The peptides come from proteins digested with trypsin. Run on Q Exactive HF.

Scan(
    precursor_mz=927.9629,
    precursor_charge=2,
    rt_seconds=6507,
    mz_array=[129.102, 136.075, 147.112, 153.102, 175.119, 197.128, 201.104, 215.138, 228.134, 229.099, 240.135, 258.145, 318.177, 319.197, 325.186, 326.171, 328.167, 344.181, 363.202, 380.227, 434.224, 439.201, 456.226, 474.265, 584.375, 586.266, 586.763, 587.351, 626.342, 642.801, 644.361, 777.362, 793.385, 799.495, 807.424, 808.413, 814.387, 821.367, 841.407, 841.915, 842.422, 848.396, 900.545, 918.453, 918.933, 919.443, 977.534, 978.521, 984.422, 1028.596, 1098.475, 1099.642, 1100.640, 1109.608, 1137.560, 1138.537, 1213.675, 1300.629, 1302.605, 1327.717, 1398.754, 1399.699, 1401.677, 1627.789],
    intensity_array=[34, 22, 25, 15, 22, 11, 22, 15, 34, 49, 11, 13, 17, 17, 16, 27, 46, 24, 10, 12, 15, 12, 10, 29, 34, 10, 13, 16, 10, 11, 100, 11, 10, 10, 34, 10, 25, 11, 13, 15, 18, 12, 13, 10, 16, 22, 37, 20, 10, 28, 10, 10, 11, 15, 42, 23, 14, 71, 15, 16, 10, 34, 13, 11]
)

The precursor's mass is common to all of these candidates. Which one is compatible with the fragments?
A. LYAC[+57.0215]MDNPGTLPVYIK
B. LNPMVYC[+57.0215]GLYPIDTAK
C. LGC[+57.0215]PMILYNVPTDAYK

The peptide is LNPMVYC[+57.0215]GLYPIDTAK (B). The matched b and y ions number 1 for A, 14 for B and 1 for C.

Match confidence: confident
Assignments: y1 (147.112), y3 (319.197), y4 (434.224), y6 (644.361), y7 (807.424), y9 (977.534), y10 (1137.560), y11 (1300.629), y12 (1399.699), y14 (1627.789), y14++ (814.387), b2 (228.134), b3 (325.186), b4 (456.226), y1-H2O (129.102), y6-H2O (626.342), b4-NH3 (439.201), precursor-NH3++ (919.443), int(PM-CO) (201.104), int(PM) (229.099), int(PID) (326.171), int(PMV) (328.167), imm Y (136.075)